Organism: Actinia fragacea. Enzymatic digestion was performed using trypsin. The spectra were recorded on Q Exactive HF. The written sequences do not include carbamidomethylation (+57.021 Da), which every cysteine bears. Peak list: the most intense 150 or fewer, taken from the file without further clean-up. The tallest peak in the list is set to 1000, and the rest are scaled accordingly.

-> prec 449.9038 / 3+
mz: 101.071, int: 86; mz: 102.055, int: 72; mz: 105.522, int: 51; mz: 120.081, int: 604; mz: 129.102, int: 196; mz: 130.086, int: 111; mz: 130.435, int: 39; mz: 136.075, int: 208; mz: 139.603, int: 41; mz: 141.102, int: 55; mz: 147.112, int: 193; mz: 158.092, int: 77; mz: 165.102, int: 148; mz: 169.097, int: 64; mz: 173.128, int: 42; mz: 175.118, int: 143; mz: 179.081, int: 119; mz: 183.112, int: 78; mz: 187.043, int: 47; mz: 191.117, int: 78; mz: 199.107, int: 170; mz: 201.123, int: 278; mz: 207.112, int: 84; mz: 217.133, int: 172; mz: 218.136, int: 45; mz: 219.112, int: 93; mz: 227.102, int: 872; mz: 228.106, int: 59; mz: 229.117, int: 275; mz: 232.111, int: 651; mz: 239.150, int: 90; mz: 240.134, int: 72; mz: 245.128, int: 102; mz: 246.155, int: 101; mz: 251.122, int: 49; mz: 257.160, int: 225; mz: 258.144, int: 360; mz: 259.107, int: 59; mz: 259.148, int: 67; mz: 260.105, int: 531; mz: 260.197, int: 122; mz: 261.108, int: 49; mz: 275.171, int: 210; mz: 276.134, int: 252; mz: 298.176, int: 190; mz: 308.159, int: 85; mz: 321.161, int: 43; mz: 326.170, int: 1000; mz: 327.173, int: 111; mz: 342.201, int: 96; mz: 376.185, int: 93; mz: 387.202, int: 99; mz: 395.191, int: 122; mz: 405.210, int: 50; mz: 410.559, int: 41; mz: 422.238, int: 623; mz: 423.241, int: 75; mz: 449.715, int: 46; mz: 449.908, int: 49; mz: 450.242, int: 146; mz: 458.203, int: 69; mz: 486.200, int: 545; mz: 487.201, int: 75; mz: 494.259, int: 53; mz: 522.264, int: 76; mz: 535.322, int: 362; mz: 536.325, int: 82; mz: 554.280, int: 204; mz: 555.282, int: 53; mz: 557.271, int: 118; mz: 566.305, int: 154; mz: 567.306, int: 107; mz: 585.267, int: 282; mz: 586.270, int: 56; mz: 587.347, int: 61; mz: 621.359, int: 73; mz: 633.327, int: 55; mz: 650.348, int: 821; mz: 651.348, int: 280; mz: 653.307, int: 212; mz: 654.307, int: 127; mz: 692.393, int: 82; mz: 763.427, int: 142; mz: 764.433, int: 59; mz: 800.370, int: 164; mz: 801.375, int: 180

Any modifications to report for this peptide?
No, none to report.

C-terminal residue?
K, that is, lysine.

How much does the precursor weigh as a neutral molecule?
In daltons, 1346.690, from (m/z − 1.00728) × 3.

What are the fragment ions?
147.11 [y1], 275.17 [y2], 422.24 [y3], 535.32 [y4], 650.35 [y5], 763.43 [y6], 260.11 [b2], 486.20 [b4], 585.27 [b5], 129.10 [y1-H2O], 130.09 [y1-NH3], 257.16 [y2-H2O], 258.14 [y2-NH3], 405.21 [y3-NH3], 633.33 [y5-NH3], 232.11 [a2], 458.20 [a4], 557.27 [a5], 199.11 [internal-PE-CO], 201.12 [internal-EV-CO], 227.10 [internal-PE], 229.12 [internal-EV], 276.13 [internal-FQ], 308.16 [internal-VPE-H2O], 326.17 [internal-VPE], 342.20 [internal-EVL], 376.19 [internal-DIF], 554.28 [internal-PEVLD], 101.07 [imm. Q], 102.06 [imm. E], 120.08 [imm. F], 228.11 [internal-PE 13C], 259.15 [y2-NH3 13C], 261.11 [b2 13C], 327.17 [internal-VPE 13C], 423.24 [y3 13C], 487.20 [b4 13C], 536.33 [y4 13C], 555.28 [internal-PEVLD 13C], 586.27 [b5 13C], 651.35 [y5 13C], 764.43 [y6 13C]

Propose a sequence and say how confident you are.
CVPEVLDIFQK (secure)

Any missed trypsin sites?
Zero.

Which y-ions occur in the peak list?
y1, y2, y3, y4, y5 and y6.

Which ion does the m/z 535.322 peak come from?
m/z 535.322 represents y4, namely the last 4 residues (IFQK), charge 1+.

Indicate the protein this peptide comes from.
Actin-depolymerizing factor 3-like (LOC116290673, A0A6P8HLX2, Actinia tenebrosa), residues 8 to 18.